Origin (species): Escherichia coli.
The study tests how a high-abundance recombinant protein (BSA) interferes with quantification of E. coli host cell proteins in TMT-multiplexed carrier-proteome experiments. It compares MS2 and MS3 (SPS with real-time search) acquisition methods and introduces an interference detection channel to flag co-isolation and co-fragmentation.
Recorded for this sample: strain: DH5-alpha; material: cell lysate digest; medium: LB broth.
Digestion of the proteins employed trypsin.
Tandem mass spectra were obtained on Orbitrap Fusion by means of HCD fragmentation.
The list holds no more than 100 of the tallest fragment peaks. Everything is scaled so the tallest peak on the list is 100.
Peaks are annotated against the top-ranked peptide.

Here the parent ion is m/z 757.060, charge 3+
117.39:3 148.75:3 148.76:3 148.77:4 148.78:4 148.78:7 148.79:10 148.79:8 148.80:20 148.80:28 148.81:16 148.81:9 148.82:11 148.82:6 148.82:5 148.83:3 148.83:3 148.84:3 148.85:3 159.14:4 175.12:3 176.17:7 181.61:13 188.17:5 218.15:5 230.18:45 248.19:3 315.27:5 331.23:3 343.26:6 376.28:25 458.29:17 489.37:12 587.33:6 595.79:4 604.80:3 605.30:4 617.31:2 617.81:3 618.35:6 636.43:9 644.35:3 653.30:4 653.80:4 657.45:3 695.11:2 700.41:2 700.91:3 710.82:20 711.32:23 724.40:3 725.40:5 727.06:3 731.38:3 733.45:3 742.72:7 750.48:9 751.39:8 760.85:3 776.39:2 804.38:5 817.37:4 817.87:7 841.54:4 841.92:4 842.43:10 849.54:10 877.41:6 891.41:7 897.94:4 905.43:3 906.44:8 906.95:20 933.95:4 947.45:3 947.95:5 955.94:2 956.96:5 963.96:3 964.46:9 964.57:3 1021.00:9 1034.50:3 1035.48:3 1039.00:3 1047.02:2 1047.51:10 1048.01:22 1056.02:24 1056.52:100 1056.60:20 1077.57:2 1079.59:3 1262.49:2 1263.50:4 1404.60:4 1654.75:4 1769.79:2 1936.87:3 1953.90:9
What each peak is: 376.28 is y(1), 489.37 is y(2), 636.43 is y(3), 750.48 is y(4), 849.54 is y(5), 964.57 is y(6), 1079.59 is y(7), 618.35 is y(8)++, 841.92 is y(12)++, 906.44 is y(13)++, 963.96 is y(14)++, 343.26 is b(1), 458.29 is b(2), 587.33 is b(3), 644.35 is b(4), 804.38 is b(5), 905.43 is b(6), 595.79 is b(8)++, 653.30 is b(9)++, 710.82 is b(10)++, 817.37 is b(12)++, 947.45 is b(14)++, 733.45 is y(4)-NH3, 724.40 is y(10)-H2O++, 897.94 is y(13)-NH3++, 315.27 is a(1), 776.39 is a(5), 751.39 is precursor-NH3+++, 653.80 is b(9)++ M+1, 711.32 is b(10)++ M+1, 817.87 is b(12)++ M+1, 947.95 is b(14)++ M+1
Likeliest peptide: (tmt)-LDEGC(cam)TERDDVNFLK(tmt)
Estimated confidence: almost certain, 99%
Modifications: a TMT 6/10/11-plex tag on the N-terminus, carbamidomethylation on C5 and a TMT 6/10/11-plex tag on K15 | Molecular formula: C91[13C]8H159N23[15N]2O33S | Cleavages seen: 14 of 14 | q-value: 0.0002 | Protein match: Fumarate reductase flavoprotein subunit (frdA, P00363) | Residues: 536-550 | Taxon: Escherichia coli | Neutral mass: 2268.158 Da